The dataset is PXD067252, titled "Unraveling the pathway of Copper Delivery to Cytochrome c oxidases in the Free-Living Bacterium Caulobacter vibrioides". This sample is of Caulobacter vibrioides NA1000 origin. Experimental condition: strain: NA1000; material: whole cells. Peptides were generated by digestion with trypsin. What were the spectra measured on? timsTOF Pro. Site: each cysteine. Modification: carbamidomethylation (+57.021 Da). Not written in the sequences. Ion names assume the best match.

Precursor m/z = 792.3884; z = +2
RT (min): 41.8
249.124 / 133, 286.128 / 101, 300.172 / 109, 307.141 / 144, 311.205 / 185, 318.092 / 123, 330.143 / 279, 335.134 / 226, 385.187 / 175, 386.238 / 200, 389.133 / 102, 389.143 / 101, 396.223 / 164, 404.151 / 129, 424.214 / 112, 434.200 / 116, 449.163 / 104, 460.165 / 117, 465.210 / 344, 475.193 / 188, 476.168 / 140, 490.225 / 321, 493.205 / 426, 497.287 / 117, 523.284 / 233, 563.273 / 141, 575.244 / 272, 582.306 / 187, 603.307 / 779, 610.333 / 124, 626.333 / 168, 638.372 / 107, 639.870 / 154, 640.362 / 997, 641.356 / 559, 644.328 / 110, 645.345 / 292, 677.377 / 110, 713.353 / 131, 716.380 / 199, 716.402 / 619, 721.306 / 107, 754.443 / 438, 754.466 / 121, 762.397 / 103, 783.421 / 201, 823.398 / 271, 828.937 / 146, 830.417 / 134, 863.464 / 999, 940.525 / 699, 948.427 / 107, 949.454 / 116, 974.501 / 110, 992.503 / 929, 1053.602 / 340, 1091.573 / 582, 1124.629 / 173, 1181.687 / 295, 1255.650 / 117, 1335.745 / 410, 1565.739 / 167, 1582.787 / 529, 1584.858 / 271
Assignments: {"y4+": 490.225, "y5+ +L": 603.307, "y6+ +I": 716.402, "y7+ +F": 863.464, "y8+ +E": 992.503, "y9+ +V": 1091.573, "y12++ +GNY": 713.353, "b4+": 330.143, "b5+ +Y": 493.205, "b7+ +VE": 721.306, "y8-H2O+": 974.501, "b5-H2O+": 475.193, "b6-NH3+": 575.244, "a5+": 465.210, "internal GNY": 335.134, "internal GNYV": 434.200}
Proposed sequence: SAGNYVEFILADER - 99%
Matched intensity: 38%; Cleavages seen: 8 of 13; Protein: LytT-family transcriptional regulator (CCNA_01682, A0A0H3C8N8); Location: 228-241; Organism: Caulobacter vibrioides; Precursor neutral mass: 1582.762 Da
Another precursor seems to contribute: TFGPGAIWIPASPAAK (2+), giving b2+ 249.124, y4+ 386.238, y8+ 754.443, b8+ 830.417, y9+ 940.525, y10+ 1053.602, y14+ 1335.745